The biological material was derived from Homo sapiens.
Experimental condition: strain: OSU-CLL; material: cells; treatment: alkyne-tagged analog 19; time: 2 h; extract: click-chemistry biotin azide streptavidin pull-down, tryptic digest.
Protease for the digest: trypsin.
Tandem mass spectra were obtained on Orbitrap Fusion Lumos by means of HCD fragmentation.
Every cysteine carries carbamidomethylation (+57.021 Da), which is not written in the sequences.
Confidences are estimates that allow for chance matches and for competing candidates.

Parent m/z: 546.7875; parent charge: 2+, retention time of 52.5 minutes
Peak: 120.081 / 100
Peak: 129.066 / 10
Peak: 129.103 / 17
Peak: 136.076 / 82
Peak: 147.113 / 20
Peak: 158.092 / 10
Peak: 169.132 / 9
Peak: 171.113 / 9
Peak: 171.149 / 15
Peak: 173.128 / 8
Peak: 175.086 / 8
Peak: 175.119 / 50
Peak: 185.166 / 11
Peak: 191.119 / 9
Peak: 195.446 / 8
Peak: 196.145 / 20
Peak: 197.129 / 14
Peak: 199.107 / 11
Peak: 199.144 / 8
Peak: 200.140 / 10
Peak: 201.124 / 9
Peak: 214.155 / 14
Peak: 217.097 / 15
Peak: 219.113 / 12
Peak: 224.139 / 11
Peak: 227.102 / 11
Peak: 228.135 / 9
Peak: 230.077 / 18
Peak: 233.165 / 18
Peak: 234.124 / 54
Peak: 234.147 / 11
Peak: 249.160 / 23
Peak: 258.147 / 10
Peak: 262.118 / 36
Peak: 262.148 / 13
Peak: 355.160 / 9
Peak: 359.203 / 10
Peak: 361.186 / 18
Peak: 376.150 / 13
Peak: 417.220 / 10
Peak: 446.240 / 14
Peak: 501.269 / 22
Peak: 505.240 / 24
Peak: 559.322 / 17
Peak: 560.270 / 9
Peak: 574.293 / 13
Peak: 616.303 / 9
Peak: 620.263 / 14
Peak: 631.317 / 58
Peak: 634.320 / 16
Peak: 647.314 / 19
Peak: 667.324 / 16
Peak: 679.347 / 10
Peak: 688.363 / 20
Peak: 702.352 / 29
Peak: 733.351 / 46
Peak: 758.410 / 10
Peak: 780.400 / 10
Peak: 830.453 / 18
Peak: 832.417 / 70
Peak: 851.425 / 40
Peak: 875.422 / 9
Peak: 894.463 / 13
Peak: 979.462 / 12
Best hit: QLYELSPSR, high
PTMs: none
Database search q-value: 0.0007
Source protein: Protein ABHD13 (ABHD13, Q7L211)
Organism: Homo sapiens
Peak labels: immonium Y at 136.076, y1 at 175.119, y7 at 851.425, y6 at 688.363, y5 at 559.322, y4 at 446.240, a2 at 214.155, y2 at 262.148, b2-H2O at 224.139, y3 at 359.203, y1-NH3 at 158.092